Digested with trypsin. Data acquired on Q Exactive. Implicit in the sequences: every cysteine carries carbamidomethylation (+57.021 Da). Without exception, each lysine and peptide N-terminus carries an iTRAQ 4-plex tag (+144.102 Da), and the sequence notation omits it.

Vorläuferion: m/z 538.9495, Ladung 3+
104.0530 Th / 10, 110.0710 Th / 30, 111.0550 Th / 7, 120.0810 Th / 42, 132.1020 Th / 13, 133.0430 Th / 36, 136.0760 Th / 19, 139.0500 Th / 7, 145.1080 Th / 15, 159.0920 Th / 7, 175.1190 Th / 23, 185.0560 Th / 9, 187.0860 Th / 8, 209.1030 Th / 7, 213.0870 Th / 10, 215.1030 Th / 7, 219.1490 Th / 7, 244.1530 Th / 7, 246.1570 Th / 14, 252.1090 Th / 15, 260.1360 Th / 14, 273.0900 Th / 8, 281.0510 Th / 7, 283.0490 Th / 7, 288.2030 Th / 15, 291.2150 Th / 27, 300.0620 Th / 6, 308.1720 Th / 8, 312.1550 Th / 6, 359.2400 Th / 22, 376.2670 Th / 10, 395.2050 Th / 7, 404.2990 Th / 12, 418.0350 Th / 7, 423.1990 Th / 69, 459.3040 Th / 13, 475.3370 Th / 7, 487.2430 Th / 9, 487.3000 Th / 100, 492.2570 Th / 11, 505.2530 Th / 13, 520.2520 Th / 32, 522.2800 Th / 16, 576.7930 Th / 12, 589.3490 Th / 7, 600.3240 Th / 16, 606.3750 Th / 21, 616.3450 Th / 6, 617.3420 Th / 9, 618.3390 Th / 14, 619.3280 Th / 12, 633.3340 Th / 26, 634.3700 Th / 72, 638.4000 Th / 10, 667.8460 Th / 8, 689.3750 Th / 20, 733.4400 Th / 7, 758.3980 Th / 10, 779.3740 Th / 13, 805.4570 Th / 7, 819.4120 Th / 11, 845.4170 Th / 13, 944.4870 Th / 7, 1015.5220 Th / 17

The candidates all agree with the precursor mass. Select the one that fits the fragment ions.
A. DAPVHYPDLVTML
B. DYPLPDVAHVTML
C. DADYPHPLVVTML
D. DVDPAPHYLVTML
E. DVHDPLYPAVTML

Answer: B

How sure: confident
Assignments: imm. M at 104.0530, imm. H at 110.0710, y1 at 132.1020, imm. Y at 136.0760, cleaved tag at 145.1080, b1 at 260.1360, int(VAH) at 308.1720, int(PDV) at 312.1550, a2 at 395.2050, b2 at 423.1990, a3 at 492.2570, b3 at 520.2520, b9^2 at 576.7930, b4 at 633.3340, b11-H2O^2 at 667.8460, b6 at 845.4170, b7 at 944.4870, b8 at 1015.5220